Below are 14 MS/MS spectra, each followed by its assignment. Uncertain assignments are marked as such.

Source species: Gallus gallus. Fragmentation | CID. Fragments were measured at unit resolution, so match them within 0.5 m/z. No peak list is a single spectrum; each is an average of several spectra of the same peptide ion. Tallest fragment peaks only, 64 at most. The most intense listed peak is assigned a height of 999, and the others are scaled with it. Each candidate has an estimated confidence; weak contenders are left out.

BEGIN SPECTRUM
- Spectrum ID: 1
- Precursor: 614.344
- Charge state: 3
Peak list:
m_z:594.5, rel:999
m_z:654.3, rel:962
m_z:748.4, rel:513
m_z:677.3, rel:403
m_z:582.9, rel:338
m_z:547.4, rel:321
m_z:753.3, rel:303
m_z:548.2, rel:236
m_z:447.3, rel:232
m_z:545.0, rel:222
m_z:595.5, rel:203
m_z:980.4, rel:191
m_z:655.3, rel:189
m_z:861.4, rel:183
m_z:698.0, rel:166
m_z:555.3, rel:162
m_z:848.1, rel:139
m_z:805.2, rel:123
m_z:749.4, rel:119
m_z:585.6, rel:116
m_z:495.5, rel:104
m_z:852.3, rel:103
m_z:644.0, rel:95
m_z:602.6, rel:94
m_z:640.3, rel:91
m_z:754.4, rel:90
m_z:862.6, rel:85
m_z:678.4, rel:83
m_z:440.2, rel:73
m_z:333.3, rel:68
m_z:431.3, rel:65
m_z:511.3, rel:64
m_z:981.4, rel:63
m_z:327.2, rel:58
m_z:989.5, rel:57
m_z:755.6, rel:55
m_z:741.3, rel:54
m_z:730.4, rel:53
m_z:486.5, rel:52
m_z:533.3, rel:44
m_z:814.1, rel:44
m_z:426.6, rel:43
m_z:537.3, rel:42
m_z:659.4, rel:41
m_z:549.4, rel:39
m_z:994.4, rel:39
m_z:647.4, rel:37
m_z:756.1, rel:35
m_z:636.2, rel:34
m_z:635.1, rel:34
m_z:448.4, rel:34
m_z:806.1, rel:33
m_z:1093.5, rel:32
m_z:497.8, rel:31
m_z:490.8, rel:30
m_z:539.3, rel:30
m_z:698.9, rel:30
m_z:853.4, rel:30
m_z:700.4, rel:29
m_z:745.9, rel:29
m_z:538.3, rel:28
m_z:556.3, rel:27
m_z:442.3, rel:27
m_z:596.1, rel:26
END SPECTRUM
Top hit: VDVQLVVVQLAETNWK, 99%
Explained peaks:
y2: 333.3
b4: 442.3
y3: 447.3
y3 iso1: 448.4
b9^2+: 490.8
y8^2+: 495.5
b5-H2O: 537.3
y9^2+: 545.0
b10^2+: 547.4
b5: 555.3
b5 iso1: 556.3
b11^2+: 582.9
y10^2+: 594.5
y11^2+: 644.0
b12^2+: 647.4
b6: 654.3
b6 iso1: 655.3
y5: 677.3
y5 iso1: 678.4
b13^2+: 698.0
y12^2+: 700.4
y6: 748.4
y6 iso1: 749.4
b7: 753.3
b7 iso1: 754.4
y14^2+: 814.1
b15^2+: 848.1
b8: 852.3
b8 iso1: 853.4
y7: 861.4
y7 iso1: 862.6
b9: 980.4
b9 iso1: 981.4
y8: 989.5
b10: 1093.5

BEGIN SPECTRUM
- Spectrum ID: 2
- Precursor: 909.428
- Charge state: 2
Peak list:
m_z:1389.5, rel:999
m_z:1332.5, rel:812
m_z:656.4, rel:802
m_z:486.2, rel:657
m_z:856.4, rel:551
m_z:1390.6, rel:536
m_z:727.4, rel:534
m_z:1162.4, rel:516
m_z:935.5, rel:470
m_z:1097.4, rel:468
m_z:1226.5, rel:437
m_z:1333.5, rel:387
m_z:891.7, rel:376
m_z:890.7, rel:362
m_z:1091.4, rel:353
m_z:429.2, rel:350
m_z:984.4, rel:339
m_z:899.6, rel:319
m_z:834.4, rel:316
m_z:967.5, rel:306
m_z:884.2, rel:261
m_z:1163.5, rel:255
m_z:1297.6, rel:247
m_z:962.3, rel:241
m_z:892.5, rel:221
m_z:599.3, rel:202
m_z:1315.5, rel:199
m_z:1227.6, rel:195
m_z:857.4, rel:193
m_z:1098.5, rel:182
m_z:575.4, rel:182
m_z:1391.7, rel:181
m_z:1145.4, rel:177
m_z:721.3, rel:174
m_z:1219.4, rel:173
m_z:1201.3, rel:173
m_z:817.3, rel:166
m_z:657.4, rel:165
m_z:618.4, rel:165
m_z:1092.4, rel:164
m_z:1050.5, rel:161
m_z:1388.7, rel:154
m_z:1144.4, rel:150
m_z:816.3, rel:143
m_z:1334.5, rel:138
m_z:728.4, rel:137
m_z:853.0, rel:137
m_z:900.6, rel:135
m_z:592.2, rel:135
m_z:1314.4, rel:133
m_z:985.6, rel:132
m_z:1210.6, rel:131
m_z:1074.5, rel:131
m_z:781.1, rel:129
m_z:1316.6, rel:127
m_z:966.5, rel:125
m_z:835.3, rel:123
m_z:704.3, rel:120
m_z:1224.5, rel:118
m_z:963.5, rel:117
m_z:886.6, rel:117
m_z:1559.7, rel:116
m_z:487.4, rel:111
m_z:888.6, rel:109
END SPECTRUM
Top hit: SQNVYELQEAGIGGICH, 99%
Explained peaks:
y4 or b4: 429.2
y5: 486.2
y5 iso1: 487.4
b5: 592.2
y6: 599.3
y7: 656.4
y7 iso1: 657.4
b6-NH3: 704.3
b6: 721.3
y8: 727.4
y8 iso1: 728.4
b7-H2O: 816.3
b7-NH3: 817.3
b7: 834.4
b7 iso1: 835.3
y9: 856.4
y9 iso1: 857.4
b8: 962.3
y10: 984.4
y10 iso1: 985.6
b9-NH3: 1074.5
b9: 1091.4
b9 iso1: 1092.4
y11: 1097.4
y11 iso1: 1098.5
b10-H2O: 1144.4
b10-NH3: 1145.4
b10: 1162.4
b10 iso1: 1163.5
b11: 1219.4
y12: 1226.5
y12 iso1: 1227.6
b12-NH3: 1315.5
b12-NH3 iso1: 1316.6
b12: 1332.5
b12 iso1: 1333.5
y13: 1389.5
y13 iso1: 1390.6
b15: 1559.7

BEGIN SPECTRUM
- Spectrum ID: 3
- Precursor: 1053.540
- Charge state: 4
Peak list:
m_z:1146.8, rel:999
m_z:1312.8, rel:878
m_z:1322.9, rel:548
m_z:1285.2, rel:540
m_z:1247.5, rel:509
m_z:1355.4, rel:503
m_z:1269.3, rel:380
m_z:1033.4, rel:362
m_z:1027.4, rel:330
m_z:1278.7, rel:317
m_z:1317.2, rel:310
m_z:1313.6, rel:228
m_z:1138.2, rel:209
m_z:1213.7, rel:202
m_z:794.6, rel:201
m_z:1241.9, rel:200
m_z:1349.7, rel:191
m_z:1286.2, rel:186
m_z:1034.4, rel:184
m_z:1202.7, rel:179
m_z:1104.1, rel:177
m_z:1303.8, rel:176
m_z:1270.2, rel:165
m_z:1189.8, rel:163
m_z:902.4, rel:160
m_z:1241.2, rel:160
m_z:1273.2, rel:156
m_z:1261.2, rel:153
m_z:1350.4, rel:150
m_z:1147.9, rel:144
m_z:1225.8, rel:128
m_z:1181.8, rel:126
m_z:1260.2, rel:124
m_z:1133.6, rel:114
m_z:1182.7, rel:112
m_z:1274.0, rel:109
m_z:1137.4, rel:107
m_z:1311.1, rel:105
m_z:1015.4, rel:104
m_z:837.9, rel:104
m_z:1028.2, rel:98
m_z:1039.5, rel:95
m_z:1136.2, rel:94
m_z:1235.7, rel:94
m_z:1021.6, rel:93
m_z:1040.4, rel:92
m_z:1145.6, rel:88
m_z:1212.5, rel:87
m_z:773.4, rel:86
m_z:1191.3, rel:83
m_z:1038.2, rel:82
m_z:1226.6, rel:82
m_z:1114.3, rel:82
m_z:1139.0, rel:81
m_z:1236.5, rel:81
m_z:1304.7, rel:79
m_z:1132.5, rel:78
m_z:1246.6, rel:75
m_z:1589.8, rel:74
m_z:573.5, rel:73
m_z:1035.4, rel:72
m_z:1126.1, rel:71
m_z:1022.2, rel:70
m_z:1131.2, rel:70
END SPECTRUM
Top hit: MERQELTNWEIAQTVLVALHSSSPTQEVMEEATLIVK, 99%
Explained peaks:
y5: 573.5
y7: 773.4
y14^2+: 794.6
y15^2+: 837.9
y8: 902.4
b27^3+: 1027.4
y9: 1033.4
y9 iso1: 1034.4
b29^3+: 1104.1
y21-H2O^2+: 1126.1
y10: 1132.5
b32^3+: 1213.7
b21^2+: 1225.8
y23^2+: 1241.2
b33^3+: 1247.5
b22^2+: 1269.3
b34^3+: 1285.2
b23-H2O^2+: 1303.8
b23^2+: 1312.8
b35^3+: 1322.9
b28^2+: 1589.8

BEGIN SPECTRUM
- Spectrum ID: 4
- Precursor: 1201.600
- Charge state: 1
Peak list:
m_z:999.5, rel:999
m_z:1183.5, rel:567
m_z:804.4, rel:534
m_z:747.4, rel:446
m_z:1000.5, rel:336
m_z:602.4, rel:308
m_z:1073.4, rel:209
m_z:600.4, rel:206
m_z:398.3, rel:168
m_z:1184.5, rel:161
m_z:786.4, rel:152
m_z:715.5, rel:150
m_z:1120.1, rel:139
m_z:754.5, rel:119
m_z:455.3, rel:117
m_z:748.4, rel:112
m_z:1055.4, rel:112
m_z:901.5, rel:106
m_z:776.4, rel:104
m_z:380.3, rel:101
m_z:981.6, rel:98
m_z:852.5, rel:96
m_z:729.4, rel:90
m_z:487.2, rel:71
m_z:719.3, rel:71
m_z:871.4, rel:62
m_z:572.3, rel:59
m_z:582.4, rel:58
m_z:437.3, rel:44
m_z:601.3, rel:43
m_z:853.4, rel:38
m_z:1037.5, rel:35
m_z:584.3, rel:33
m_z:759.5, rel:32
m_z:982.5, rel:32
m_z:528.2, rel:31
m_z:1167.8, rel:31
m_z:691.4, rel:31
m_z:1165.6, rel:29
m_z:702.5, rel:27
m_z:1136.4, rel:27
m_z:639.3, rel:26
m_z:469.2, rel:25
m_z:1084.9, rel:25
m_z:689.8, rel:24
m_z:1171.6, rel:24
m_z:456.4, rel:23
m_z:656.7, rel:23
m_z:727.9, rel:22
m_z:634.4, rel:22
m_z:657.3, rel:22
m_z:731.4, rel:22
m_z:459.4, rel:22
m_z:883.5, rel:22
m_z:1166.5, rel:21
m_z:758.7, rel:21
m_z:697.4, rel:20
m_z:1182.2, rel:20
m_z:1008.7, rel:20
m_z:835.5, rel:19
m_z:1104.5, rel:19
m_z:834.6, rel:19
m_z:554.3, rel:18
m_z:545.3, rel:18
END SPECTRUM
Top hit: SDFHLFGPPGK, 99%
Explained peaks:
y4-H2O: 380.3
y4: 398.3
y5: 455.3
y5 iso1: 456.4
b5: 600.4
b5 iso1: 601.3
y6: 602.4
y7: 715.5
b6-H2O: 729.4
b6: 747.4
b6 iso1: 748.4
a7: 776.4
b7-H2O: 786.4
b7: 804.4
y8: 852.5
y8 iso1: 853.4
b8-H2O: 883.5
b8: 901.5
y9: 999.5
y9 iso1: 1000.5
b10-H2O: 1037.5
b10: 1055.4
prec-H2O: 1183.5

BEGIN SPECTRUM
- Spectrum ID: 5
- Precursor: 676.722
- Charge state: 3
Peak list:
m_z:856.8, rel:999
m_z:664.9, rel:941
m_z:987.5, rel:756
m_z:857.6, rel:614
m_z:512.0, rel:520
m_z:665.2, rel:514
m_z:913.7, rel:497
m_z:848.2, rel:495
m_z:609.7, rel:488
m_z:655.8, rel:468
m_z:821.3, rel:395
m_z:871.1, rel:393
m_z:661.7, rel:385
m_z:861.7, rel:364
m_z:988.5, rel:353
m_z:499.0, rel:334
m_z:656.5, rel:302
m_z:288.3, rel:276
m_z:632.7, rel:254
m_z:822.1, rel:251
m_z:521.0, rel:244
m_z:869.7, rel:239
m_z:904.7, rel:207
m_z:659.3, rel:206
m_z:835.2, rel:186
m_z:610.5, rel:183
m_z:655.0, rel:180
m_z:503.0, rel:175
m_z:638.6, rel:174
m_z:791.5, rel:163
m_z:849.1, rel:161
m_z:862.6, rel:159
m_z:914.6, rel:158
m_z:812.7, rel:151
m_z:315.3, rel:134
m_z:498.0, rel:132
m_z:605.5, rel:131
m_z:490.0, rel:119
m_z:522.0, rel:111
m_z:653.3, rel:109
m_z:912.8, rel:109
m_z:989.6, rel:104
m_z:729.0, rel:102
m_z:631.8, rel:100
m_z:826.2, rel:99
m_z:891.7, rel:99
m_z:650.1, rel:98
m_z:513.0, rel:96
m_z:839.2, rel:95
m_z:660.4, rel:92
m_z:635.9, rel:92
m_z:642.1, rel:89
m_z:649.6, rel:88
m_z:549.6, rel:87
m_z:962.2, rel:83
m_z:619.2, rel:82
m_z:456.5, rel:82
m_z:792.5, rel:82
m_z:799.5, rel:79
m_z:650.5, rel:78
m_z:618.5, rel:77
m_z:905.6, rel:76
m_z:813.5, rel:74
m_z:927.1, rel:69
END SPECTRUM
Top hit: M(ox)GLQLALLLAGIVALSDSAR, 60%
Explained peaks:
b10-H2O^2+: 512.0
b10^2+: 521.0
b11^2+: 549.6
b13^2+: 655.8
y18^2+: 912.8

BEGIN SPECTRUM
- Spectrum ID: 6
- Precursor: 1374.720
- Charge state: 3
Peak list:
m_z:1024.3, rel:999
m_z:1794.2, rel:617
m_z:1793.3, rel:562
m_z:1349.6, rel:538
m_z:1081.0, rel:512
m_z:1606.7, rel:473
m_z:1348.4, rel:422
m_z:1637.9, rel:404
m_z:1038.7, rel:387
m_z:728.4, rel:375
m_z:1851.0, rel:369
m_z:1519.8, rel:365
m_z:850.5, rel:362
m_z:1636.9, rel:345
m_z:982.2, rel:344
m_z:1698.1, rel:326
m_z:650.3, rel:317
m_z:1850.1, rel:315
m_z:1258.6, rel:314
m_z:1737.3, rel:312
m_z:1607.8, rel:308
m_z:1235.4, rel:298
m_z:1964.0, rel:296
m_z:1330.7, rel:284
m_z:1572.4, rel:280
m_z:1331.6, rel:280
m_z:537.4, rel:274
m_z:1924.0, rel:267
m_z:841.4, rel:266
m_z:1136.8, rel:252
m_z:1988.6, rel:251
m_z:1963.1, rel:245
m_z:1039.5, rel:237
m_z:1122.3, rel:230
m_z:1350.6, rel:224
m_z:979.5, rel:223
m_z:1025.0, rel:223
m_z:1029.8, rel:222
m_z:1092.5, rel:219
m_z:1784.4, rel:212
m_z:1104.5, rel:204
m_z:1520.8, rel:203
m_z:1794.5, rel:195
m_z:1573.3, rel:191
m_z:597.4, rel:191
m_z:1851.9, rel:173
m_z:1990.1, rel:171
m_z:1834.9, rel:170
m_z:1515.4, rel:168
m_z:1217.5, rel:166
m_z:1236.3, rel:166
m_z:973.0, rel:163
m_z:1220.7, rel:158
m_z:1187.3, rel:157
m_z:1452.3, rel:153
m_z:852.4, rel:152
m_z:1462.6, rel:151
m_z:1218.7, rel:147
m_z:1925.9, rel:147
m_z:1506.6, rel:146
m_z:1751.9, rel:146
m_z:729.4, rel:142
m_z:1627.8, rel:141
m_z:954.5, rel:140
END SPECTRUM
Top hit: MKILELPFASGTMSMLVLLPDEVSGLEQLESIINFEK, 99%
Explained peaks:
y4: 537.4
b5-H2O: 597.4
y5: 650.3
b6: 728.4
b6 iso1: 729.4
y7: 850.5
b8-H2O: 954.5
b18-H2O^2+: 973.0
y8: 979.5
b18^2+: 982.2
y18^2+: 1024.3
b19-H2O^2+: 1029.8
b19^2+: 1038.7
y19^2+: 1081.0
y9: 1092.5
y10: 1220.7
b23^2+: 1258.6
b25^2+: 1330.7
y11: 1349.6
y11 iso1: 1350.6
y12: 1462.6
b14 or b28-H2O^2+: 1506.6
y13: 1519.8
y13 iso1: 1520.8
b29^2+: 1572.4
y14: 1606.7
y14 iso1: 1607.8
b30-H2O^2+: 1627.8
b30^2+: 1636.9
b15: 1637.9
y31^2+: 1698.1
b32^2+: 1737.3
b33-H2O^2+: 1784.4
b33^2+: 1793.3
y16: 1834.9
b17: 1850.1
b17 iso1: 1851.0
b35^2+: 1924.0
b18: 1963.1
b18 iso1: 1964.0
b36^2+: 1988.6

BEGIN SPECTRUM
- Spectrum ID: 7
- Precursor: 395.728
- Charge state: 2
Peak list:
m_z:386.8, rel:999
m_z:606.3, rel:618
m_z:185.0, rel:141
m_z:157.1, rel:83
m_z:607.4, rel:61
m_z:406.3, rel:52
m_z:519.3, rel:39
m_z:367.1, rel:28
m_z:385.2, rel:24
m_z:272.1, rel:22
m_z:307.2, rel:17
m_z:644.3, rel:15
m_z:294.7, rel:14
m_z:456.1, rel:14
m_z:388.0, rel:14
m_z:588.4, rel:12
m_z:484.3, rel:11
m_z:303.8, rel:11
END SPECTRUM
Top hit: ALSLVC(cam)K, 99%
Explained peaks:
a2: 157.1
b2: 185.0
b3: 272.1
y2: 307.2
b4-H2O: 367.1
b4: 385.2
prec-H2O^2+: 386.8
y3: 406.3
b5: 484.3
y4: 519.3
y5: 606.3
y5 iso1: 607.4
b6: 644.3

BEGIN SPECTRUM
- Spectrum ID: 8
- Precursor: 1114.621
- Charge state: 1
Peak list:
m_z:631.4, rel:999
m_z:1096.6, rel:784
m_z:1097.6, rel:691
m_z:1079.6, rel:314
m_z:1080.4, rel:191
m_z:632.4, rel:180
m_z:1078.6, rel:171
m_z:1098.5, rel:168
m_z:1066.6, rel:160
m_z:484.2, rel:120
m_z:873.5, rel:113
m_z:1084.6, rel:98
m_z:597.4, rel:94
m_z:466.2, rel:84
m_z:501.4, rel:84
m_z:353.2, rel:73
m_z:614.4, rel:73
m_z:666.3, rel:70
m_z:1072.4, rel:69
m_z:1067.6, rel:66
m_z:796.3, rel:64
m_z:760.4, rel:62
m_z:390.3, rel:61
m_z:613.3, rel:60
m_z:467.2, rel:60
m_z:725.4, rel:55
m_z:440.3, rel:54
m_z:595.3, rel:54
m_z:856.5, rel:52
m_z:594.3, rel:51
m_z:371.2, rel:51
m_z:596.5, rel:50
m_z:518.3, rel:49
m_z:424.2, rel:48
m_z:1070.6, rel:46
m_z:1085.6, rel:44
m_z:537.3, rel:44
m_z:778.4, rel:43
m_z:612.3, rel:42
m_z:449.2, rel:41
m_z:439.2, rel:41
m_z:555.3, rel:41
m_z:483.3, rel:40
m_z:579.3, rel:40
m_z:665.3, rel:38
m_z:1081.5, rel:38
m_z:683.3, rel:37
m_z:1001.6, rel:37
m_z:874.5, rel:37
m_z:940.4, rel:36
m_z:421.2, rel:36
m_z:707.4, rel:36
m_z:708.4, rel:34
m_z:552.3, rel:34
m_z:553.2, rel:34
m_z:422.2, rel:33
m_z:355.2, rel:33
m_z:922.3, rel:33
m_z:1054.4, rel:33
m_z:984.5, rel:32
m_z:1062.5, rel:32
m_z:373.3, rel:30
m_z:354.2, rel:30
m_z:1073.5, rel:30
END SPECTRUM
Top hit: IQLEIQAGSR, 99%
Explained peaks:
b4: 484.2
b5: 597.4
y6: 631.4
y6 iso1: 632.4
y8: 873.5
y8 iso1: 874.5
prec-H2O: 1096.6

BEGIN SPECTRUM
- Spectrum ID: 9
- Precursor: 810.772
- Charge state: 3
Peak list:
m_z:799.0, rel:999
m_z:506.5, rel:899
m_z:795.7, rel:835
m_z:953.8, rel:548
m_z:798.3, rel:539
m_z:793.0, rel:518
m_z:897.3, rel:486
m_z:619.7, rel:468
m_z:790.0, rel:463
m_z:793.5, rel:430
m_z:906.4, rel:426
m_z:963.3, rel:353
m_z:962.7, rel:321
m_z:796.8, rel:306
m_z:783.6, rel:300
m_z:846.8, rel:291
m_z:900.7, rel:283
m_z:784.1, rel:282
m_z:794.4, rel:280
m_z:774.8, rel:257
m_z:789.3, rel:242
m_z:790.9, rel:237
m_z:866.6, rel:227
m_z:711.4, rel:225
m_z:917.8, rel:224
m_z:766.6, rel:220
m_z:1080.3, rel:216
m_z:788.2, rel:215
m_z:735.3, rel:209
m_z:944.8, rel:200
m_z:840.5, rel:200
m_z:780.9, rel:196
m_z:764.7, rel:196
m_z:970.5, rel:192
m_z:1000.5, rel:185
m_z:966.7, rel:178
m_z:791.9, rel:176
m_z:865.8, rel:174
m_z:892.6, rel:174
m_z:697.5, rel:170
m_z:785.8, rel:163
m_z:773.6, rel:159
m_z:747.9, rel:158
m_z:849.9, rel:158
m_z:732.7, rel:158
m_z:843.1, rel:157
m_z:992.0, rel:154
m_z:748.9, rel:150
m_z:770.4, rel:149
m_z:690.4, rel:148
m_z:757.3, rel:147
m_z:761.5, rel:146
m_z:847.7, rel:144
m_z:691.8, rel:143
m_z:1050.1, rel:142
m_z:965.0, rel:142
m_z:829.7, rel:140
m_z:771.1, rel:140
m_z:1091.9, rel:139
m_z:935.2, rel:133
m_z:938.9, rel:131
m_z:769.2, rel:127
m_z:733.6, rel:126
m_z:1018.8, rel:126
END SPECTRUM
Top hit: IRVHLLNAHGLDEAGIDGGGIFR, 90%
Explained peaks:
b4: 506.5
b5: 619.7
b6: 732.7
b13^2+: 735.3
y16^2+: 793.0
b15^2+: 799.0
b7-NH3: 829.7
b7 or b16-H2O^2+: 846.8
b8-NH3: 900.7
y18^2+: 906.4
b8: 917.8
y10: 962.7
y19^2+: 963.3
b19^2+: 970.5

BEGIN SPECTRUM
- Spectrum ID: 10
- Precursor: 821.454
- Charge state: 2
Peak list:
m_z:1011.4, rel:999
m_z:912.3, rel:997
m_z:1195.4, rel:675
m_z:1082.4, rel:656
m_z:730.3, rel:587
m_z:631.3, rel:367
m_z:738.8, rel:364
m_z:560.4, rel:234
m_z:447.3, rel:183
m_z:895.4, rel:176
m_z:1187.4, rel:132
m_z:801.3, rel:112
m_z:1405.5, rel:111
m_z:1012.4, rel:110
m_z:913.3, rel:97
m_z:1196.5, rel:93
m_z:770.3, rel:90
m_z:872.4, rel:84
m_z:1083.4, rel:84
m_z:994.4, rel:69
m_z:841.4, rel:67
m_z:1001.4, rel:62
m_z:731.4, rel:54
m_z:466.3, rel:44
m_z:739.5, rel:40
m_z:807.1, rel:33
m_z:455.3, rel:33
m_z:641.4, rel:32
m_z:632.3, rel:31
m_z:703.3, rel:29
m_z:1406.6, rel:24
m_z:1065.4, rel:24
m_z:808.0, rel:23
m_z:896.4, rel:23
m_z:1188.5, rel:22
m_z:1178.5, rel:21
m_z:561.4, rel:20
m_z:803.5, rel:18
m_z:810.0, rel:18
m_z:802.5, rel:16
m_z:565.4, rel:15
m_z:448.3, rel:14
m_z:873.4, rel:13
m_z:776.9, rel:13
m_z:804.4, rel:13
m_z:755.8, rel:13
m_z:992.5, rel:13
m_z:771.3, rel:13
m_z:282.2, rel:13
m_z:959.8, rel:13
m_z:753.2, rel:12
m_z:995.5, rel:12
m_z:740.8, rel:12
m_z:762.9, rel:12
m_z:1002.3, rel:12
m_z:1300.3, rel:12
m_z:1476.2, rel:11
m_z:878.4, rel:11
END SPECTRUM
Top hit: NLNIWEAAVALPLAF, 99%
Explained peaks:
y4: 447.3
y4 iso1: 448.3
b4: 455.3
y5: 560.4
y5 iso1: 561.4
y6: 631.3
y6 iso1: 632.3
b5: 641.4
y7: 730.3
y7 iso1: 731.4
b6: 770.3
b6 iso1: 771.3
y8: 801.3
b7: 841.4
y9: 872.4
y9 iso1: 873.4
b8-NH3: 895.4
b8-NH3 iso1: 896.4
b8: 912.3
b8 iso1: 913.3
b9-NH3: 994.4
b9-NH3 iso1: 995.5
y10: 1001.4
y10 iso1: 1002.3
b9: 1011.4
b9 iso1: 1012.4
b10-NH3: 1065.4
b10: 1082.4
b10 iso1: 1083.4
b11-NH3: 1178.5
y11: 1187.4
y11 iso1: 1188.5
b11: 1195.4
b11 iso1: 1196.5
b13: 1405.5
b13 iso1: 1406.6

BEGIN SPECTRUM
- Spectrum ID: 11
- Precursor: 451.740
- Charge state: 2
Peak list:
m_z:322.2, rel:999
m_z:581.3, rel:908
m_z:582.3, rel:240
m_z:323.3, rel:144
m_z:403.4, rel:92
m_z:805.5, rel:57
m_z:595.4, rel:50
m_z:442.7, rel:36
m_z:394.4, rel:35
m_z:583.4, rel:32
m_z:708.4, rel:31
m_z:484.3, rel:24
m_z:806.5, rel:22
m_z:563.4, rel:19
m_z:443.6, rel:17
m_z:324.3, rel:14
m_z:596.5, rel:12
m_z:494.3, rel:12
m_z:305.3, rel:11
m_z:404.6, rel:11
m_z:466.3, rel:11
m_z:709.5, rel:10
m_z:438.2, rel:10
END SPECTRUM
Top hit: PPLTGDFR, 99%
Explained peaks:
y2: 322.2
y7-H2O^2+: 394.4
y7^2+: 403.4
prec-H2O^2+: 442.7
b5: 466.3
b6: 581.3
b6 iso1: 582.3
y5: 595.4
y5 iso1: 596.5
y6: 708.4
y6 iso1: 709.5
y7: 805.5
y7 iso1: 806.5

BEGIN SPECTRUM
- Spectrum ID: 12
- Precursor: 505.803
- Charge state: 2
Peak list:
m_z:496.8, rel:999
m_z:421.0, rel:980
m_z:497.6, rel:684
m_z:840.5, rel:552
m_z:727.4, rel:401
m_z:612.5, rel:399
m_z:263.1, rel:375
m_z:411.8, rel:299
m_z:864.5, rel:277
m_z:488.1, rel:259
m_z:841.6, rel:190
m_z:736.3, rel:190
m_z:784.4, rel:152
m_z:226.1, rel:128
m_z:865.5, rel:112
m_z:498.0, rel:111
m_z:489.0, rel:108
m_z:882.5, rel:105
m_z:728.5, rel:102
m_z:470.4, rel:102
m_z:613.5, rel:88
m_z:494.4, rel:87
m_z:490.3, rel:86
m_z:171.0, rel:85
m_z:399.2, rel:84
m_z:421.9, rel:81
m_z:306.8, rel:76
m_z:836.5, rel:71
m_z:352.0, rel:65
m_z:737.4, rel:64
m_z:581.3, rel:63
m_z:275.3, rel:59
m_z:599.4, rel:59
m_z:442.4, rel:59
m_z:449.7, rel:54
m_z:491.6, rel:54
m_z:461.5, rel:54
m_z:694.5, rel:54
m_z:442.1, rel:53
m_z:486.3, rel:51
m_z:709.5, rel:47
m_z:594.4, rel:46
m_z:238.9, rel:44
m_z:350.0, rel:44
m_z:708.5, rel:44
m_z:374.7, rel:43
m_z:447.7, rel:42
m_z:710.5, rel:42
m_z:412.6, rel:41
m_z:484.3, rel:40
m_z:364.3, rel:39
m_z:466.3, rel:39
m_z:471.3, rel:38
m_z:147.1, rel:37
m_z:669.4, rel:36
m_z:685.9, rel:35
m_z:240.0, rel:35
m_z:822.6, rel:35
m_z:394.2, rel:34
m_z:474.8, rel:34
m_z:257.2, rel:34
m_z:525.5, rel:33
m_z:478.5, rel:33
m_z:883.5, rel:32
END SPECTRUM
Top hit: AVIDSLHKK, 99%
Explained peaks:
y1: 147.1
b2: 171.0
y2-H2O: 257.2
y4^2+: 263.1
y2: 275.3
y3-H2O: 394.2
b4: 399.2
y7-H2O^2+: 411.8
y7^2+: 421.0
y8^2+: 470.4
b5: 486.3
prec-H2O^2+: 496.8
b6-H2O: 581.3
y5-H2O: 594.4
b6: 599.4
y5: 612.5
y5 iso1: 613.5
y6-H2O: 709.5
y6: 727.4
y6 iso1: 728.5
b7: 736.3
b7 iso1: 737.4
y7-H2O: 822.6
a8: 836.5
y7: 840.5
y7 iso1: 841.6
b8: 864.5
b8 iso1: 865.5

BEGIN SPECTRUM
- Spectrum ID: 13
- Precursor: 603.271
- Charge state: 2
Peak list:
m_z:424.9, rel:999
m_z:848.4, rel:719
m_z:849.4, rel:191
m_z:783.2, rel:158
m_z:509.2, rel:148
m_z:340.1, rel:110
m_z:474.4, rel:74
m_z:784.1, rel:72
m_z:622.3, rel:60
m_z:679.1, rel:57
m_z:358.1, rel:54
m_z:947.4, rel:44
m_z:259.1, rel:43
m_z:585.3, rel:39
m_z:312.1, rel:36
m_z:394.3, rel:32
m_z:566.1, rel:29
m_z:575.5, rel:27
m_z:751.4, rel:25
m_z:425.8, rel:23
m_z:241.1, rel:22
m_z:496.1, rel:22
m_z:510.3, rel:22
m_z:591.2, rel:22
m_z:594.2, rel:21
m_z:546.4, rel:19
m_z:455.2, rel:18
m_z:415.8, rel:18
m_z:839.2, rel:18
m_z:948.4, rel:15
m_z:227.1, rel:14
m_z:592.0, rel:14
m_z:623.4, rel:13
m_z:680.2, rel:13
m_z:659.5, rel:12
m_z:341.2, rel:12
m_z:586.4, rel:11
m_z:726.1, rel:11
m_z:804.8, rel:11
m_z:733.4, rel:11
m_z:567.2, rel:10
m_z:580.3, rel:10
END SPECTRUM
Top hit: EEVPELDC(cam)SK, 99%
Explained peaks:
b2-H2O: 241.1
b2: 259.1
b3-H2O: 340.1
b3: 358.1
y3: 394.3
y7^2+: 424.9
y8^2+: 474.4
y4: 509.2
y4 iso1: 510.3
prec-H2O^2+: 594.2
y5: 622.3
y5 iso1: 623.4
y6: 751.4
y7: 848.4
y7 iso1: 849.4
y8: 947.4
y8 iso1: 948.4

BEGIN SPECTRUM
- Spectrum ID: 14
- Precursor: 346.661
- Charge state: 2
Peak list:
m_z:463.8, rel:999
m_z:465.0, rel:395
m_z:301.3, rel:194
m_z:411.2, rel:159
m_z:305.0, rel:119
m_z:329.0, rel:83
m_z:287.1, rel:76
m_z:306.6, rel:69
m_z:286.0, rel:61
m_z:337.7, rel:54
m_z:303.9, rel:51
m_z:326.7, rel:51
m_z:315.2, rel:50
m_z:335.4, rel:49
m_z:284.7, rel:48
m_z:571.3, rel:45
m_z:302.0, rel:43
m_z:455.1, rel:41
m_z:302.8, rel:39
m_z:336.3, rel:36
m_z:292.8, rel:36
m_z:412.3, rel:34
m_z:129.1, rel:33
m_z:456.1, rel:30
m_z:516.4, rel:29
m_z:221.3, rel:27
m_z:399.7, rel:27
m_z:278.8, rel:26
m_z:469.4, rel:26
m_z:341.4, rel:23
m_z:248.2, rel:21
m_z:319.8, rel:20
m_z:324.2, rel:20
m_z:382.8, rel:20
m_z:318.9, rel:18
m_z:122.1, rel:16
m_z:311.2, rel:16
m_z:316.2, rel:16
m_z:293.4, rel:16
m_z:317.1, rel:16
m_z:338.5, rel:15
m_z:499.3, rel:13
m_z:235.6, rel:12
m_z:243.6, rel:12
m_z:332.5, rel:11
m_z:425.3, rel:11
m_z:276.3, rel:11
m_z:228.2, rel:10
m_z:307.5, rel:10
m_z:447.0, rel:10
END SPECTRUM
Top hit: GATAGGCR, 85%
Explained peaks:
b2: 129.1
b4: 301.3
y3: 335.4